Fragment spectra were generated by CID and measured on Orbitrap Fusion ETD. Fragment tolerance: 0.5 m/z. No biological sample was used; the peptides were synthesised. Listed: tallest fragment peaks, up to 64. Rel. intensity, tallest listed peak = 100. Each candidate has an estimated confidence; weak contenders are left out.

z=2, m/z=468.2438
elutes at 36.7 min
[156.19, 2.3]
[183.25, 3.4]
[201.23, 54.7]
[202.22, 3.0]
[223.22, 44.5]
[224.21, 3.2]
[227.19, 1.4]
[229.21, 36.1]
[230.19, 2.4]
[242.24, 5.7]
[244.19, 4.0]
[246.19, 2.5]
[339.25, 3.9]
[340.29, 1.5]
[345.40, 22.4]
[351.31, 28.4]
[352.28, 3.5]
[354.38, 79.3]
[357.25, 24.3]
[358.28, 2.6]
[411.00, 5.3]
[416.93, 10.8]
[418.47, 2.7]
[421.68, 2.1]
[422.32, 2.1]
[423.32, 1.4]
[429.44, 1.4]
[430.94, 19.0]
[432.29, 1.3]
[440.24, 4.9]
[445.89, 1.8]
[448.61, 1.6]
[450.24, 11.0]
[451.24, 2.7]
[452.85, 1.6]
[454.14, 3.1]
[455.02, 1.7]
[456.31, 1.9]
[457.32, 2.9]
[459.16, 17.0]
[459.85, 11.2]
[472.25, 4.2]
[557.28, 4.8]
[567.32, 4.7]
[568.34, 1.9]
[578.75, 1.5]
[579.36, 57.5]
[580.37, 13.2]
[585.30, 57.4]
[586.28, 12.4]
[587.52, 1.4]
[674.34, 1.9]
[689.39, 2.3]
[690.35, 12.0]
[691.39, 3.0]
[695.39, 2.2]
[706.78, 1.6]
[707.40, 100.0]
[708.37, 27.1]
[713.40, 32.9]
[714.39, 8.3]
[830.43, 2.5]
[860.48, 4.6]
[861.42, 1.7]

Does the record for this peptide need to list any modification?
No.

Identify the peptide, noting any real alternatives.
DIQDLKFG
Confidence: very high
Competing matches: none

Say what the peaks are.
201.23 is a2 | 223.22 is y2 | 229.21 is b2 | 339.25 is b3-H2O | 345.40 is y6-H2O++ | 351.31 is y3 | 352.28 is y3 isotope | 354.38 is y6++ | 357.25 is b3 | 358.28 is b3 isotope | 430.94 is b7++ | 459.16 is prec-H2O++ | 472.25 is b4 | 567.32 is b5-H2O | 579.36 is y5 | 580.37 is y5 isotope | 585.30 is b5 | 586.28 is b5 isotope | 689.39 is y6-H2O | 690.35 is y6-NH3 | 691.39 is y6-NH3 isotope | 695.39 is b6-H2O | 707.40 is y6 | 708.37 is y6 isotope | 713.40 is b6 | 714.39 is b6 isotope | 860.48 is b7 | 861.42 is b7 isotope

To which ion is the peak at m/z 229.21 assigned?
It is b2 at m/z 229.21: the first 2 residues (DI), charge 1+.

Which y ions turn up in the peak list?
y2, y3, y5 and y6.